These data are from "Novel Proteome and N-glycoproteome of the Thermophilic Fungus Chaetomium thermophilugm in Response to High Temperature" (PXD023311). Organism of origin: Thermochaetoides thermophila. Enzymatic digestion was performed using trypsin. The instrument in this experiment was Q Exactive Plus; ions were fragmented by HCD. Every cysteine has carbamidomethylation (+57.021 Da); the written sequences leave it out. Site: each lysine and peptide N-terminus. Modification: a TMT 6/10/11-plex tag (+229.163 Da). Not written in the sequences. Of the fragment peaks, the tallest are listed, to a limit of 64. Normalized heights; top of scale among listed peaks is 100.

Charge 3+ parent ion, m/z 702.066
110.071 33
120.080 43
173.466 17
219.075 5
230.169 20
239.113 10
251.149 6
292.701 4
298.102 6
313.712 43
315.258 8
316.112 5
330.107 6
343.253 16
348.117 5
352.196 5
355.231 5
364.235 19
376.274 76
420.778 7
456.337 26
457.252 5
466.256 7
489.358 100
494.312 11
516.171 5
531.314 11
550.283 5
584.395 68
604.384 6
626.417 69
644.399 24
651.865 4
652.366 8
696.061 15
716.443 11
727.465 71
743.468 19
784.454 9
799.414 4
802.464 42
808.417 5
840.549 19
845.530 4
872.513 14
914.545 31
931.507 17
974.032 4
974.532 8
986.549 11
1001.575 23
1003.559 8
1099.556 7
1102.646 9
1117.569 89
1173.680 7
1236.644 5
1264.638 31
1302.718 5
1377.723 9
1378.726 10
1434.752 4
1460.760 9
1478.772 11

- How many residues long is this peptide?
  Peptide length = 13 residues.

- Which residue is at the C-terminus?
  Lysine, written K.

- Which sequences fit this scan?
  ILQW(+31.99)EADFLTHLK
Confidence in the match: 90%
Competing matches: -

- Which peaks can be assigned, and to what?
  [(376.274, "y1"), (489.358, "y2"), (626.417, "y3"), (313.712, "y3^2"), (727.465, "y4"), (364.235, "y4^2"), (840.549, "y5"), (420.778, "y5^2"), (494.312, "y6^2"), (1102.646, "y7"), (1173.680, "y8"), (1302.718, "y9"), (651.865, "y9^2"), (343.253, "b1"), (456.337, "b2"), (584.395, "b3"), (802.464, "b4"), (931.507, "b5"), (1117.569, "b7"), (1264.638, "b8"), (1377.723, "b9"), (1478.772, "b10"), (808.417, "b11^2"), (355.231, "y4-H2O^2"), (784.454, "b4-H2O"), (1099.556, "b7-H2O"), (1460.760, "b10-H2O"), (799.414, "b11-H2O^2"), (315.258, "a1"), (1236.644, "a8"), (696.061, "prec-H2O^3"), (239.113, "internal TH"), (251.149, "internal HL"), (298.102, "internal EAD-H2O"), (316.112, "internal EAD"), (330.107, "internal W(+31.99)E-H2O"), (348.117, "internal W(+31.99)E"), (352.196, "internal LTH"), (110.071, "H immonium"), (120.080, "F immonium"), (230.169, "intact tag"), (1378.726, "b9 M+1")]

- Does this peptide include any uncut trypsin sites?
  Zero.

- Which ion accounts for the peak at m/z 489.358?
  The ion y2 gives the peak at m/z 489.358; it corresponds to the last 2 residues (LK), charge 1+.